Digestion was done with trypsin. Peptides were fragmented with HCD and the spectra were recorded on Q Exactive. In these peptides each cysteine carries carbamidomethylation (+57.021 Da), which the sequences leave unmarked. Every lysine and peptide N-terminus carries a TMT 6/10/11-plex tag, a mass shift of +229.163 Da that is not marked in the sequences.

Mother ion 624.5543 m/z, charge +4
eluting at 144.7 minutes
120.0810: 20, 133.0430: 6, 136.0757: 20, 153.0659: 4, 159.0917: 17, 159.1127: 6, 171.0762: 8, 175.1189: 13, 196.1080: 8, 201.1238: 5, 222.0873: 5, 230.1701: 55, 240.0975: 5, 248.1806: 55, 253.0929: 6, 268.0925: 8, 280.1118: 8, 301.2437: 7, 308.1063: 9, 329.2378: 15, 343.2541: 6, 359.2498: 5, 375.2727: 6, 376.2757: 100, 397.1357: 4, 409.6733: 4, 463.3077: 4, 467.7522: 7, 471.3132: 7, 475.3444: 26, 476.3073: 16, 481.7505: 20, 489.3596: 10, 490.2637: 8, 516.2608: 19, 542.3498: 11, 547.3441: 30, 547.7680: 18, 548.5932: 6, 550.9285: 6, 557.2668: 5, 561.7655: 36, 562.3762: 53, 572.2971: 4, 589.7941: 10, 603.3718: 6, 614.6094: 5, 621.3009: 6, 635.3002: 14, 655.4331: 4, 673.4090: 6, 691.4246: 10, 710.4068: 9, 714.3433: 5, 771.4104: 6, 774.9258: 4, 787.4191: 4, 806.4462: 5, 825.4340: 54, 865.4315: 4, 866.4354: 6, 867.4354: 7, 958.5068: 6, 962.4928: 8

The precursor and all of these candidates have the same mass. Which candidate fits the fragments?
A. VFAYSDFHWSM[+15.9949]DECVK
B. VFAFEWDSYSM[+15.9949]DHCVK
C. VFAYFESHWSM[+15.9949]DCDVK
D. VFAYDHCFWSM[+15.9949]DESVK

D fits best. Matched b and y fragment ions: 7 for A, 5 for B, 7 for C and 14 for D.

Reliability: 0.90
Fragment ions: 120.0810 = imm F, 133.0430 = imm C(cam), 136.0757 = imm Y, 159.0917 = imm W, 230.1701 = whole tag, 253.0929 = internal-DH, 280.1118 = internal-CF-CO, 301.2437 = a(1), 308.1063 = internal-CF, 329.2378 = b(1), 359.2498 = y(1)-NH3, 376.2757 = y(1), 475.3444 = y(2), 476.3073 = b(2), 481.7505 = b(6)++, 547.3441 = b(3), 561.7655 = b(7)++, 562.3762 = y(3), 635.3002 = b(8)++, 673.4090 = y(4)-H2O, 691.4246 = y(4), 710.4068 = b(4), 806.4462 = y(5), 825.4340 = b(5), 962.4928 = b(6)